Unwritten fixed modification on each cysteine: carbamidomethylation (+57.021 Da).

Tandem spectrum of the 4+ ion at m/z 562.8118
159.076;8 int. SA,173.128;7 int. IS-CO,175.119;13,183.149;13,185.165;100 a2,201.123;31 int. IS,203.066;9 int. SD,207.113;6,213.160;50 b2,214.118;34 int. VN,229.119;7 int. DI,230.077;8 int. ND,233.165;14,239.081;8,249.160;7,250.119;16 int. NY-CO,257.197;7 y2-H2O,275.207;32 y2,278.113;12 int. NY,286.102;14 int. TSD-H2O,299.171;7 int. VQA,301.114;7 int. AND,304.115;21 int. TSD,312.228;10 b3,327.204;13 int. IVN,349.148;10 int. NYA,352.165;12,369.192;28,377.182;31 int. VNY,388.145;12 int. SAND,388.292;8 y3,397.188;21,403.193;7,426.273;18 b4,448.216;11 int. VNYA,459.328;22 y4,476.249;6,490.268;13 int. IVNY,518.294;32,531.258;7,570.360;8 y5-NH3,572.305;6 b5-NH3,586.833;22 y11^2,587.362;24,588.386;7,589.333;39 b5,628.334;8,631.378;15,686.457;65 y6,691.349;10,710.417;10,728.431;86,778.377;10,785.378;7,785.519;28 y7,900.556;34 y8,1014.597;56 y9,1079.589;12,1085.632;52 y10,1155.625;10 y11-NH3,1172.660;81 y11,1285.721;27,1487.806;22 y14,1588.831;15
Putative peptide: VIVNYATSDISANDVVQAIKK
Posterior probability: 0.99
Formula: C99H166N26O33
Calculated monoisotopic mass: 2247.2111 Da
Intensity explained: 70%
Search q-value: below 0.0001
Observed mass: 2247.218 Da
Residues the ladder does not order: V1-I2, A6-T7, S8-I10, V16-Q17

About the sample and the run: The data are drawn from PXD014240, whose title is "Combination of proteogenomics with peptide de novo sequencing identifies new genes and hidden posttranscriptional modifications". organism=Sordaria macrospora. Sample details: strain: R19027 (wild type); genotype: wild type; genome: PRJNA391581; material: mycelium; time: 7 days; medium: BMM liquid medium; method: trypsin digestion, pH 8. Enzymatic digestion was performed using trypsin.